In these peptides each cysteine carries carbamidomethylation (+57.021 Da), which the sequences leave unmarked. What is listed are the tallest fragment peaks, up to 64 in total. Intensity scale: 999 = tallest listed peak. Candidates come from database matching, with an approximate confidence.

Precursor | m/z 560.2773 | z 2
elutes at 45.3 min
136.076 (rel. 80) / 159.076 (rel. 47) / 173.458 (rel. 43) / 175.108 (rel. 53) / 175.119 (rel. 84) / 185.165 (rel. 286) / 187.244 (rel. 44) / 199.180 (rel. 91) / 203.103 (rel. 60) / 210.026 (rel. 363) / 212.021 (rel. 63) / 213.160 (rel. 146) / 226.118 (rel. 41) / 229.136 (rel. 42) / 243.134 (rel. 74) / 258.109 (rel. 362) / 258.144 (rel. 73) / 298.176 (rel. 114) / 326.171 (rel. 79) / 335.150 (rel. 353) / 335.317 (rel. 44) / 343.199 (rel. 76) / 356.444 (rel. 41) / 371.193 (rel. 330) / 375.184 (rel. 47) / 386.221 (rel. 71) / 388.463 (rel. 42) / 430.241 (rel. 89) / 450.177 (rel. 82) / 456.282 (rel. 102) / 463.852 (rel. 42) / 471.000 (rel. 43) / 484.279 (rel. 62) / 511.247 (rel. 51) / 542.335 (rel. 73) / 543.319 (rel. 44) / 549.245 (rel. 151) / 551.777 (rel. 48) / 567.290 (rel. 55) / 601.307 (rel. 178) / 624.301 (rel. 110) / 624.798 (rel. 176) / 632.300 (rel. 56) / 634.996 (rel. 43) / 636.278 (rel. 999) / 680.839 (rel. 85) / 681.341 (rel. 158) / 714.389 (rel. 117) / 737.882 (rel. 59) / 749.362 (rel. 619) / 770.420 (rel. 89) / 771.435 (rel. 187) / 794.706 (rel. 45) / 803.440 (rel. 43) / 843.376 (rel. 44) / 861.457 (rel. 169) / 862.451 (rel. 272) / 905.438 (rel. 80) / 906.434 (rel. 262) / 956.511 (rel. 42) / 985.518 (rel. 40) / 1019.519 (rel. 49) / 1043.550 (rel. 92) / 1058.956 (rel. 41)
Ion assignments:
- y1, 175.119
- y2, 335.150
- y3, 450.177
- y4, 549.245
- y5, 636.278
- y6, 749.362
- y6++, 375.184
- y7, 862.451
- b3, 258.109
- b4, 371.193
- b5, 484.279
- a4, 343.199
- a5, 456.282
- int(EL), 243.134
Likeliest peptide: GAELISVDCR
Match confidence: almost certain, 99%
PTMs: only the fixed ones
Calculated mass: 1118.5390 Da
Precursor mass error: +0.9 ppm
Share of listed intensity explained: 45%
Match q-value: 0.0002
Protein's organism: Dehalococcoides mccartyi
Observed mass: 1118.540 Da
Stretches of unproven order: G1-E3

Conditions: Origin (species): Dehalococcoides mccartyi CBDB1. The sample: strain: CBDB1; material: cells; medium: carbonate-buffered synthetic medium with acetate, hydrogen and 1,2,3-trichlorobenzene. The sample was digested using trypsin.